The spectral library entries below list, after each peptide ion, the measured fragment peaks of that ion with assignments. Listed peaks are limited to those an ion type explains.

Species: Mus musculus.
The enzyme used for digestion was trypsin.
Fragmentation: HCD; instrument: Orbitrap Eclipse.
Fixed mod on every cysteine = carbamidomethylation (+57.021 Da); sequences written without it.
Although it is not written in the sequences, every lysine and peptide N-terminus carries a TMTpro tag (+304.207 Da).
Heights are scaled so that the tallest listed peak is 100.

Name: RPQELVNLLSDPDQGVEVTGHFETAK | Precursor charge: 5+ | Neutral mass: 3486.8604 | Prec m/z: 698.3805
# m/z	интенсивность	отнесение
110.0714	3.7	imm(H)
185.0922	4.5	int DP-CO
213.0872	12.3	int DP
286.1402	2.6	int GVE
296.1356	3.0	int TGH
341.1458	10.3	int PDQ
398.1675	4.3	int PDQG
408.2389	3.3	b4²⁺
451.3203	18.8	y1
464.7806	8.3	b5²⁺
514.3149	15.6	b6²⁺
518.7914	7.1	y6²⁺
522.3573	12.2	y2
547.3021	4.3	y7²⁺
571.3365	100.0	b7²⁺
597.8262	10.5	y8²⁺
619.3662	2.9	b8-NH3²⁺
623.4052	16.5	y3
627.8787	76.0	b8²⁺
640.3334	3.3	y15³⁺
647.3604	9.4	y9²⁺
684.4206	24.7	b9²⁺
702.8763	8.7	y10-H2O²⁺
711.8817	18.9	y10²⁺
718.9313	4.0	b10-H2O²⁺
727.9368	11.7	b10²⁺
734.4377	3.0	y4-H2O
752.4481	17.7	y4
761.4155	8.0	y11²⁺
776.4446	12.0	b11-H2O²⁺
785.4502	71.9	b11²⁺
789.9266	23.0	y12²⁺
845.4433	11.0	y13-NH3²⁺
853.9553	4.5	y13²⁺
891.4902	7.5	b13²⁺
899.5159	20.5	y5
911.4678	5.9	y14²⁺
950.9902	2.7	y15-H2O²⁺
959.9955	12.4	y15²⁺
984.0305	2.7	b15²⁺
1027.6224	3.8	b6
1036.5746	4.6	y6
1061.0244	3.4	y17²⁺
1093.5977	7.6	y7
1141.6658	10.3	b7
1194.6445	6.6	y8
1254.7488	3.8	b8
1422.7458	2.6	y10
Match probability: 0.99

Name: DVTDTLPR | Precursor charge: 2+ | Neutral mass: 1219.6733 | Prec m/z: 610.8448
# m/z	интенсивность	отнесение
112.0872	1.6	imm(R-NH3)
158.0925	3.1	y1-NH3
175.1192	8.6	y1
255.1454	30.5	y2-NH3
272.1721	19.2	y2
305.2149	2.0	intact tag
368.2295	2.2	y3-NH3
385.2563	6.2	y3
420.2418	14.4	b1
468.2933	2.3	y4-H2O
486.3041	100.0	y4
519.3105	7.9	b2
584.3049	1.9	y5-NH3
601.3312	4.0	y5
601.8394	4.8	parent-H2O²⁺
620.3582	4.1	b3
702.3797	3.8	y6
735.3856	48.6	b4
783.4374	1.5	y7-H2O
801.4473	48.3	y7
808.4380	2.5	a5
818.4222	9.4	b5-H2O
836.4328	20.6	b5
921.5225	3.3	a6
931.5051	4.3	b6-H2O
949.5166	10.3	b6
Match probability: 0.99

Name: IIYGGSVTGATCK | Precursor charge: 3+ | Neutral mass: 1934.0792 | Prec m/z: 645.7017
# m/z	интенсивность	отнесение
136.0759	17.8	imm(Y)
159.0765	10.2	int TG
173.0922	3.2	int AT
201.1234	3.8	int VT
221.0923	3.4	int YG
230.1138	8.1	int TGA
262.0858	3.7	int TC
297.6660	3.2	y2-NH3²⁺
305.2148	11.5	intact tag
306.1793	14.9	y2²⁺
356.7031	9.1	y3²⁺
383.2164	7.7	y4-H2O²⁺
390.3039	11.8	a1
411.7273	6.7	y5-H2O²⁺
418.2989	47.7	b1
451.3203	72.1	y1
462.2511	6.2	y6-H2O²⁺
503.3878	3.6	a2
531.3829	86.6	b2
611.3512	77.5	y2
666.4521	4.6	a3
694.4465	47.7	b3
712.3991	57.2	y3
751.4681	24.1	b4
765.4255	5.9	y4-H2O
783.4364	14.9	y4
808.4897	50.2	b5
822.4471	12.0	y5-H2O
840.4573	31.3	y5
867.5264	17.7	a6
877.5107	73.4	b6-H2O
895.5214	100.0	b6
923.4946	10.1	y6-H2O
941.5049	25.6	y6
966.5953	6.2	a7
976.5787	10.4	b7-H2O
994.5898	17.2	b7
1095.6375	8.2	b8
1152.6587	4.4	b9
Match probability: 0.99

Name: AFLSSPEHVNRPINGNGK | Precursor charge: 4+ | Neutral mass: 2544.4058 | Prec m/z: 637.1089
# m/z	интенсивность	отнесение
110.0714	32.3	imm(H)
120.0809	10.5	imm(F)
199.1077	5.9	int PE-CO
227.1027	7.6	int PE
305.2145	10.3	intact tag
348.2567	6.8	a1
364.1615	7.2	int PEH
376.2517	45.2	b1
451.3202	9.8	y1
495.3253	8.6	a2
503.9574	23.5	y11³⁺
508.3415	21.3	y2
523.3201	100.0	b2
579.3223	15.2	y13³⁺
587.3146	9.7	b8²⁺
608.3334	6.5	y14³⁺
608.4094	6.8	a3
632.8547	9.4	parent-NH3⁴⁺
678.3857	5.8	y10-NH3²⁺
679.4055	10.3	y4
686.9028	57.8	y10²⁺
705.4255	28.7	b4-H2O
723.4362	38.6	b4
746.9208	5.0	y11-NH3²⁺
755.4323	46.9	y11²⁺
763.4096	5.1	b11-NH3²⁺
782.4734	10.5	a5
792.4575	28.4	b5-H2O
810.4683	35.5	b5
819.9537	18.0	y12²⁺
859.9664	6.6	y13-NH3²⁺
868.4798	43.5	y13²⁺
911.9957	9.0	y14²⁺
912.4970	12.9	y14²⁺ M+1
955.5121	18.8	y15²⁺
1003.5845	9.2	y7
1036.5637	24.4	b7
Match probability: 0.99

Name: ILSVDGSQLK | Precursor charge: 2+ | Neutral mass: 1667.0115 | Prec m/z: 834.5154
# m/z	интенсивность	отнесение
305.2145	45.9	intact tag
390.3039	39.6	a1
418.2990	100.0	b1
451.3202	68.5	y1
531.3831	40.5	b2
564.4037	37.2	y2
600.4051	8.7	b3-H2O
618.4144	36.8	b3
692.4652	14.1	y3
699.4734	8.5	b4-H2O
717.4822	16.5	b4
825.5073	21.3	parent-H2O²⁺
832.5103	49.3	b5
836.5160	52.9	y5
889.5292	9.9	b6
934.5203	8.3	y6-NH3
951.5430	35.0	y6
976.5640	14.1	b7
1050.6100	21.2	y7
1104.6241	29.7	b8
1137.6428	31.1	y8
1217.7048	30.3	b9
1250.7273	38.6	y9
Match probability: 0.99